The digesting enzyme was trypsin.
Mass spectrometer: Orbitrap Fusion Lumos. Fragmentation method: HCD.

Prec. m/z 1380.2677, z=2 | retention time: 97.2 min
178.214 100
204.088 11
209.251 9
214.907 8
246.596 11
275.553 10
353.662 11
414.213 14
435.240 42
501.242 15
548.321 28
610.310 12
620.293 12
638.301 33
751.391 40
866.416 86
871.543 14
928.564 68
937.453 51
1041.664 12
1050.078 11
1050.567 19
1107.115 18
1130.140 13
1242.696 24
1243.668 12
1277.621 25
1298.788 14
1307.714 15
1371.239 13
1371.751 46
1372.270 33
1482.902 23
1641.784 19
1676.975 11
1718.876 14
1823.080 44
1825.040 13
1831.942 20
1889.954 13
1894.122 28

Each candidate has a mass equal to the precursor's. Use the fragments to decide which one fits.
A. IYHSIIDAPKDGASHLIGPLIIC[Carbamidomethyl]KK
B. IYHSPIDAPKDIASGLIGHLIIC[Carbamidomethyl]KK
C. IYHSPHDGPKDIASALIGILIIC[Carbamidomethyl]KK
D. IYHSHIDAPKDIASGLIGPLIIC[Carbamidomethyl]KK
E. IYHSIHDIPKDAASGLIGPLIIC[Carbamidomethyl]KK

D fits best. Series b and y, matched ions: 11 for A, 6 for B, 6 for C, 20 for D and 15 for E.

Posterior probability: 0.99
Peak identities:
- 414.213: b3
- 435.240: y3
- 501.242: b4
- 548.321: y4
- 610.310: a5
- 620.293: b5-H2O
- 638.301: b5
- 751.391: b6
- 866.416: b7
- 871.543: y7
- 928.564: y8
- 937.453: b8
- 1041.664: y9
- 1050.078: b20^2+
- 1130.140: y21^2+
- 1277.621: b11
- 1298.788: y12
- 1371.239: p-H2O^2+
- 1371.751: p-NH3^2+
- 1482.902: y14
- 1718.876: b16
- 1823.080: y17
- 1831.942: b17
- 1894.122: y18